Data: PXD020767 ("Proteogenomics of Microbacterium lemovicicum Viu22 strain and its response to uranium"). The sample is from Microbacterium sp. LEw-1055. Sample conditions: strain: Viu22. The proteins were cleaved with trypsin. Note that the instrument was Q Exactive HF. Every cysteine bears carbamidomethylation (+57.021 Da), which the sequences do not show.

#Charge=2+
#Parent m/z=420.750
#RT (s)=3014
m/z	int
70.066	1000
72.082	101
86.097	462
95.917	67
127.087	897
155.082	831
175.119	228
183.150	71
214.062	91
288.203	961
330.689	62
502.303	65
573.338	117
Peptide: GPLAVDLR (0.99)
PTMs: none
Theoretical neutral mass: 839.4865 Da
Matched intensity: 94%
Bonds covered: 5 of 7
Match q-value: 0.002
Neutral mass: 839.485 Da
Order taken from the database: G1-P2, V5-D6
Explained peaks: {"175.12": "y1", "288.20": "y2", "502.30": "y4", "573.34": "y5", "155.08": "b2", "127.09": "a2", "70.07": "imm P", "72.08": "imm V", "86.10": "imm L/I"}